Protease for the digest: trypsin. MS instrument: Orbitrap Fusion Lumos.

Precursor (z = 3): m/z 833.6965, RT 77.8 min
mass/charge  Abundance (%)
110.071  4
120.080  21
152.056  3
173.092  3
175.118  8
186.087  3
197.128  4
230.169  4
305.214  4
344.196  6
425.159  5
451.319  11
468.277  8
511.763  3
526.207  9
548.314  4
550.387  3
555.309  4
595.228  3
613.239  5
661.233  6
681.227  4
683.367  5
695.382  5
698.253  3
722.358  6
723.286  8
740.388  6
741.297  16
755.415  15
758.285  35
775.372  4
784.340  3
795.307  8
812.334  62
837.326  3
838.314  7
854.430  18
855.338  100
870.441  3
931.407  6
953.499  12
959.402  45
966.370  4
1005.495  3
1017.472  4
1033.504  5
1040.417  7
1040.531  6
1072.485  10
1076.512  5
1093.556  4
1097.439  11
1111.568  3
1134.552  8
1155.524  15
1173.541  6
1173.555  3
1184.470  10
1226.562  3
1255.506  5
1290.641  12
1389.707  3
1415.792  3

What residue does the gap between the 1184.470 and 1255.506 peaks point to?
The observed gap, 71.036, agrees with the residue mass of alanine (A), 71.037.

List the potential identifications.
[Acetyl]-MNHTSQAFITAASGGQPPNY[Phospho]ER - 0.99

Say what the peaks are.
110.071 [H immonium], 120.080 [F immonium], 173.092 [int. TA], 175.118 [y1], 186.087 [int. GQ], 425.159 [b3], 526.207 [b4], 595.228 [b5-H2O], 613.239 [b5], 661.233 [y4], 681.227 [int. PPNY[Phospho]E], 723.286 [b6-H2O], 741.297 [b6], 758.285 [y5], 784.340 [a7], 795.307 [b7-NH3], 812.334 [b7], 837.326 [y6-H2O], 838.314 [y6-NH3], 855.338 [y6], 931.407 [a8], 959.402 [b8], 966.370 [y7-NH3], 1040.417 [y8], 1072.485 [b9], 1097.439 [y9], 1155.524 [b10-H2O], 1173.541 [b10], 1184.470 [y10], 1226.562 [b11-H2O], 1255.506 [y11]

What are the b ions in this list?
b3, b4, b5, b6, b7, b8, b9 and b10.

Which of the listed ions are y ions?
y1, y4, y5, y6, y8, y9, y10 and y11.

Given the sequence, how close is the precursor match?
With a calculated m/z of 833.6968, the error comes to -0.4 ppm.